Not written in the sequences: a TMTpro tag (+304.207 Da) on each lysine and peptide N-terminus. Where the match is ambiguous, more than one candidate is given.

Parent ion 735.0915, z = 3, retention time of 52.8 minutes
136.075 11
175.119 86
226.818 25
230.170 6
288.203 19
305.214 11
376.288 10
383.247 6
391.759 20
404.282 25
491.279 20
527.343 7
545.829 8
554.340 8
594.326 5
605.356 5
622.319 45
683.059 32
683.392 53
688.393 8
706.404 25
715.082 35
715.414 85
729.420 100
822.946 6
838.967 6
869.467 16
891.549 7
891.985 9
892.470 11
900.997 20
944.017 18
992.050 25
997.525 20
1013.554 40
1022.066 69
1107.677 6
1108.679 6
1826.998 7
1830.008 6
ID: VGGSTYQVPVEVRPVRR
Certainty: high, 99%
PTMs: only the fixed ones; Chemical formula: C91[13C]7H164N28[15N]2O27; Theoretical neutral mass: 2202.2558 Da; Precursor mass error: -1.4 ppm; Bonds covered: 9 of 16; Precursor neutral mass: 2202.253 Da
Assignments: 136.075 [Y immonium]; 175.119 [y1]; 305.214 [whole tag]; 376.288 [a1]; 383.247 [y6-17^2+]; 391.759 [y6^2+]; 404.282 [b1]; 527.343 [y4]; 545.829 [y9-17^2+]; 554.340 [y9^2+]; 605.356 [b4]; 688.393 [b5-18]; 706.404 [b5]; 729.420 [parent-17^3+]; 838.967 [b13^2+]; 869.467 [b6]; 891.985 [y16-17^2+]; 997.525 [b7]; 1107.677 [y9]; 1108.679 [y9 M+1]

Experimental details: Digestion enzyme: trypsin. Instrument = Orbitrap Fusion Lumos.